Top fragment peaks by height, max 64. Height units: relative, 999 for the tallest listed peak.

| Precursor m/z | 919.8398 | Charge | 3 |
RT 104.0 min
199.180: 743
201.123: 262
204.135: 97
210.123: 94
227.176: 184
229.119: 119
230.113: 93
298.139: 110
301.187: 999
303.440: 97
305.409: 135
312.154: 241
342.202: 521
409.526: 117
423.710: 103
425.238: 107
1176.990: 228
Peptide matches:
  LLDLTSEEQGIVHIIGPELGLTQPGK	60%
  something unlisted	40%
Neutral mass: 2756.498 Da
Assigned peaks:
- y2, 204.135
- y3, 301.187
- b2, 227.176
- b3, 342.202
- a2, 199.180
- internal LD-CO, 201.123
- internal LD, 229.119
- internal TQ, 230.113

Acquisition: Biological source: Priestia megaterium NBRC 15308 = ATCC 14581. Digestion: trypsin. Spectra from Q Exactive.